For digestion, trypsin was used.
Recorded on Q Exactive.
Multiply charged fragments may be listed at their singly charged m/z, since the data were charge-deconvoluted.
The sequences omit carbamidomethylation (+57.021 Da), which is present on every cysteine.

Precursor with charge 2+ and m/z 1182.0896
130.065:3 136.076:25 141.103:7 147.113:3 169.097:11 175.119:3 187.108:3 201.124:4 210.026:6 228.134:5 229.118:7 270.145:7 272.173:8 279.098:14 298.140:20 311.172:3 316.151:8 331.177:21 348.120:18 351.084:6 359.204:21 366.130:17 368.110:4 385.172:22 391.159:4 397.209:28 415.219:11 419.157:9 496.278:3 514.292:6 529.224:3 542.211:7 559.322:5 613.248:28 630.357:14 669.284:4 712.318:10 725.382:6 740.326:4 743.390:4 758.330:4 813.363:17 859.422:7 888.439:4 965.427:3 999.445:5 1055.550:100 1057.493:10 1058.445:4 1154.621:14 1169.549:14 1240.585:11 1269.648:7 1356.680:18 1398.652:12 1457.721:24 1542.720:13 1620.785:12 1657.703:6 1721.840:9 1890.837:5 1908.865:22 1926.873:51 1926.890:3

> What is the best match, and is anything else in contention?
1. DLSVVQTYTSDVPVNDASISPR 0.99

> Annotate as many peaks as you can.
- y10, 1055.550
- b4-H2O, 397.209
- immonium Y, 136.076
- y14, 1457.721
- y3, 359.204
- b3-H2O, 298.140
- y13, 1356.680
- y6, 630.357
- y11, 1154.621
- y15, 1620.785
- b4, 415.219
- int(SV-H2O), 169.097
- y16, 1721.840
- y2, 272.173
- b3, 316.151
- y12, 1269.648
- y8, 859.422
- b2, 229.118
- b5, 514.292
- b7-H2O, 725.382
- y5, 559.322
- int(VQ), 228.134
- a2, 201.124
- b8-H2O, 888.439
- b7, 743.390
- int(PVN), 311.172
- y1, 175.119
- b5-H2O, 496.278
- int(SV), 187.108

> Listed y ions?
y1, y2, y3, y5, y6, y8, y10, y11, y12, y13, y14, y15 and y16.

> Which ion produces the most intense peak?
m/z: 1055.550 | Ion: y10 | Description: the last 10 residues (PVNDASISPR), charge 1+

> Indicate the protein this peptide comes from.
Eukaryotic translation initiation factor 3 subunit I (Tb11.01.1370, Q383W8), residues 229 to 250.

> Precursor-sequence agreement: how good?
Compared with the calculated m/z (1182.0899), the error amounts to -0.2 ppm.